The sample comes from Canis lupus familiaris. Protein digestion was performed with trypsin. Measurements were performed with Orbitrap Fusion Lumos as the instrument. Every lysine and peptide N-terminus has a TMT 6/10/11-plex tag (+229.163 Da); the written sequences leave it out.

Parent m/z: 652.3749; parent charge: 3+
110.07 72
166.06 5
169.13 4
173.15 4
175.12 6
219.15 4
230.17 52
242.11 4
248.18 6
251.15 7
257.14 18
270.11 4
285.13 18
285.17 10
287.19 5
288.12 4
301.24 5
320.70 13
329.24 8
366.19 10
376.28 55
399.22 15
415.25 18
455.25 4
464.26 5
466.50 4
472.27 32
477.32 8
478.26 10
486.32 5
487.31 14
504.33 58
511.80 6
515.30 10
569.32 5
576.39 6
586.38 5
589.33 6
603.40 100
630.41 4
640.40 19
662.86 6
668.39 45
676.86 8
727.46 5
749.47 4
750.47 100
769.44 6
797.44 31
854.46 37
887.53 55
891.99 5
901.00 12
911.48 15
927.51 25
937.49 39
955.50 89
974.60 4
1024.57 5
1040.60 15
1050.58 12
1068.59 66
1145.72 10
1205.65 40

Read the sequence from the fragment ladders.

The precursor, m/z 652.3749 with charge state 3+, has neutral mass 1954.103 Da.

y ladder, read from the C-terminal end, beginning with water plus a proton (19.018):
y1 376.28: +357.26 = K(+229.16)
y2 504.33: +128.05 = Q
y3 603.40: +99.07 = V
y4 750.47: +147.07 = F
y5 887.53: +137.06 = H
Difference between MH+ and the last y ion: 1067.58 = an open gap

Start at 1.007 (a proton) and follow the b series from the N-terminus:
b1 287.19: +286.18 = G with the terminal +229.16
b2 415.25: +128.06 = Q
b3 472.27: +57.02 = G
b4 569.32: +97.05 = P
b5 668.39: +99.07 = V
b6 797.44: +129.05 = E
b7 854.46: +57.02 = G
b8 955.50: +101.04 = T
b9 1068.59: +113.09 = L/I
b10 1205.65: +137.06 = H

GQGPVEGTIHFVQK matches; calculated mass 1954.104 Da. The ladders do not distinguish L from I.

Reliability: 99%
Marked peaks: {"603.40": "y3", "750.47": "y4", "955.50": "b8", "110.07": "immonium H", "1068.59": "b9", "504.33": "y2", "376.28": "y1", "887.53": "y5", "230.17": "cleaved tag", "668.39": "b5", "1205.65": "b10", "937.49": "b8-H2O", "854.46": "b7", "472.27": "b3", "797.44": "b6", "927.51": "a8", "640.40": "a5", "257.14": "int(HF-CO)", "285.13": "int(HF)", "415.25": "b2", "1040.60": "a9", "487.31": "y2-NH3", "1050.58": "b9-H2O", "676.86": "b11²⁺", "251.15": "int(IH)", "769.44": "a6", "287.19": "b1", "486.32": "y2-H2O", "586.38": "y3-NH3", "569.32": "b4", "288.12": "int(EGT)", "270.11": "int(EGT-H2O)"}